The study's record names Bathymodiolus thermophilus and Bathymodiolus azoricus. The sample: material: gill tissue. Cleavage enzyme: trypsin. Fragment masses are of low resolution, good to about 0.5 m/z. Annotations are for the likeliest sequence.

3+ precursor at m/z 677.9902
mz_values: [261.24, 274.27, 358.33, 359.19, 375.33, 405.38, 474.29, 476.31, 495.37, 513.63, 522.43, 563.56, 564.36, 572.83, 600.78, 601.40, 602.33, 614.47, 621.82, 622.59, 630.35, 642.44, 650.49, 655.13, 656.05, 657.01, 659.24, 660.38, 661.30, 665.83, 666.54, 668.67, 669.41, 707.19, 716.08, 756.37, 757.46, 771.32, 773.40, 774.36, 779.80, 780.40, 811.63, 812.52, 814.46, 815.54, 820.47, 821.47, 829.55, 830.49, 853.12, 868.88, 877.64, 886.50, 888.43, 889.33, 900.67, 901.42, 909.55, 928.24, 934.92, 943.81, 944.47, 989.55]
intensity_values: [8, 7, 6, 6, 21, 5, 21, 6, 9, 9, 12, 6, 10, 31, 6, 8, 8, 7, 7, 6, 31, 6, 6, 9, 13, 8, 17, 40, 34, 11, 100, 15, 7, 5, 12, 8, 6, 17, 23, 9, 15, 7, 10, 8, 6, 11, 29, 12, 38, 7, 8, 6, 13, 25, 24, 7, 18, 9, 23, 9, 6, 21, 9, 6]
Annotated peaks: 261.24 y2 +NK; 375.33 y3 +N; 474.29 y4 +V; 773.40 y7 +GNQ; 888.43 y8 +D; 989.55 y9 +T; 495.37 y9^2; 853.12 y16^2; 909.55 y17^2 +I; 814.46 b8; 522.43 b10^2 +ND; 572.83 b11^2 +T; 630.35 b12^2 +D; 716.08 b14^2 +GN; 829.55 b16^2 +QV; 886.50 b17^2 +N; 756.37 y7-NH3; 820.47 b16-H2O^2; 877.64 b17-H2O^2; 779.80 b15^2 or y15-H2O^2; 774.36 y7 13C; 889.33 y8 13C
Hits:
1. LTIKDGGENDTDGNQVNNK: 99%
Theoretical neutral mass: 2030.9505 Da | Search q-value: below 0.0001 | Residues whose order the peaks leave open: L1-T2, K4-E8, N9-D10, G13-N14, N18-K19